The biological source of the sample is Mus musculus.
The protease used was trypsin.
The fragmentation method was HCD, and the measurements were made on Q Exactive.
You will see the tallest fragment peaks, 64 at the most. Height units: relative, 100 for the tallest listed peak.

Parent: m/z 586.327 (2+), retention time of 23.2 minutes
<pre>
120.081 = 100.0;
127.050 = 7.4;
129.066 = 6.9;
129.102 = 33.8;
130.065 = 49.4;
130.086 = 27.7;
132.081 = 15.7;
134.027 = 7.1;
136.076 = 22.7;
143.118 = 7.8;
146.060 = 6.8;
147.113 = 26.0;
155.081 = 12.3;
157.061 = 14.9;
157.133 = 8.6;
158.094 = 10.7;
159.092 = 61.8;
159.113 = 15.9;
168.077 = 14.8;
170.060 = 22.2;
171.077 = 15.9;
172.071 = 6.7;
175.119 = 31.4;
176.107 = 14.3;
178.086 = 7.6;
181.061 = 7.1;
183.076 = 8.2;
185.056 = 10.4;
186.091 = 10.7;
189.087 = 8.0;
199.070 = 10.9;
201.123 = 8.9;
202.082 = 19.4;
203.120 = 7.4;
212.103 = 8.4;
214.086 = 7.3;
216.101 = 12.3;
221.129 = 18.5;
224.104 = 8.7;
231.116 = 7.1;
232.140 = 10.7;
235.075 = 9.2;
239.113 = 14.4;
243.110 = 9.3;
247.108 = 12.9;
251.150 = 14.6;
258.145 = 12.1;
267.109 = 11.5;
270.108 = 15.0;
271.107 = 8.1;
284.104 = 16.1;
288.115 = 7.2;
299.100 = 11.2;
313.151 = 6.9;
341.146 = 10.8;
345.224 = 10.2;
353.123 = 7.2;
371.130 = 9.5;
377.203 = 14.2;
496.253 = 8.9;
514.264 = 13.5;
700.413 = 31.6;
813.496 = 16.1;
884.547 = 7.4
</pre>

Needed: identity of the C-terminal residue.
That is arginine (R).

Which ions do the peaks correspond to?
mz,ion
175.119,y1 +R
232.140,y2 +G
345.224,y3 +L
700.413,y6 +NQI
813.496,y7 +I
884.547,y8 +A
288.115,b3 +ESA
158.094,y1-17
199.070,b2-18
270.108,b3-18
341.146,b4-18
189.087,a2

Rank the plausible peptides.
ESAAINQILGR
Reliability: almost certain, 99%
Next best: none found

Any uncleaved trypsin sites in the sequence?
No, none.

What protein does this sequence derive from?
Lymphoid enhancer-binding factor 1 (Lef1, P27782), residues 323 to 333; number of other genes with the same peptide: 3.

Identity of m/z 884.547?
What appears at m/z 884.547 is y8, namely the last 8 residues (AINQILGR), charge 1+.